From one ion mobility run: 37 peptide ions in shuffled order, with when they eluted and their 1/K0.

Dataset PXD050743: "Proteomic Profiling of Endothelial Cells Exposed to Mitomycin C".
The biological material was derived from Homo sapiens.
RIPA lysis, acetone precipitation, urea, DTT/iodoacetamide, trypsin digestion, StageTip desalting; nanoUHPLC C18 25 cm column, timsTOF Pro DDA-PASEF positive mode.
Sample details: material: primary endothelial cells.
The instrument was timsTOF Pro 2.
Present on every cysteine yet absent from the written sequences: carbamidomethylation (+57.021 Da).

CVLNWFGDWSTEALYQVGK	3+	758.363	61.7	1.007
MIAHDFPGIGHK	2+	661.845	19.9	0.978
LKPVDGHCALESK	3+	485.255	10.3	0.821
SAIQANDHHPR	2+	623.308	8.3	0.952
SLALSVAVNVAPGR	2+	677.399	39.9	1.055
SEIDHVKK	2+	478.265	5.9	0.822
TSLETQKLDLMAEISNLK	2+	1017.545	52.0	1.219
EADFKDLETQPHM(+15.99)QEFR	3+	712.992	22.0	0.932
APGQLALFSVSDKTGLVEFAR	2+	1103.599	54.4	1.291
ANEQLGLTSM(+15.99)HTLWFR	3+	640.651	41.9	0.868
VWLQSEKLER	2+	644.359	20.6	1.001
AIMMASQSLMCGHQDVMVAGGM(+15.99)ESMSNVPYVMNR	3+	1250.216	51.0	1.402
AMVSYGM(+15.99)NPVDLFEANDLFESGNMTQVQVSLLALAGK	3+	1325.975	63.8	1.244
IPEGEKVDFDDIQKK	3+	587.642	20.3	0.855
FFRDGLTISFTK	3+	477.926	40.6	0.767
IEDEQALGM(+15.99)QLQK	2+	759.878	19.5	1.017
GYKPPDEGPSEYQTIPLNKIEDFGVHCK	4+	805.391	40.7	1.010
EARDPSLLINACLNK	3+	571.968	31.8	0.900
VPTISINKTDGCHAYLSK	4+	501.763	22.6	0.849
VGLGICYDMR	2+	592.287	33.5	0.920
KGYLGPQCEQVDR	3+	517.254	12.1	0.806
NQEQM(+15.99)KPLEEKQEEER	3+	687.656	6.7	0.924
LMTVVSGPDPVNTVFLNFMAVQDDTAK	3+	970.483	62.4	1.150
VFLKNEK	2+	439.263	8.6	0.841
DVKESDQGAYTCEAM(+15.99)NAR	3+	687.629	10.1	0.943
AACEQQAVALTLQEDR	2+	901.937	27.2	1.125
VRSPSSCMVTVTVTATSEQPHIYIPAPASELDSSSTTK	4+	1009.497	47.8	1.115
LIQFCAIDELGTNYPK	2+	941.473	51.2	1.233
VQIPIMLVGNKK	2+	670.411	39.5	1.013
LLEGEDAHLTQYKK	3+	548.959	15.7	0.842
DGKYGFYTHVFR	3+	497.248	27.1	0.814
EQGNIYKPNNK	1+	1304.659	7.2	1.541
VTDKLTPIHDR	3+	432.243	10.4	0.764
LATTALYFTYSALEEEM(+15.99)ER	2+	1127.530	55.0	1.241
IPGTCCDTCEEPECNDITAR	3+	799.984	19.1	0.966
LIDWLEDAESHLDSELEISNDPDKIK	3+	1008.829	59.1	1.188
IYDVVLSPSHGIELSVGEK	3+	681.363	46.4	0.942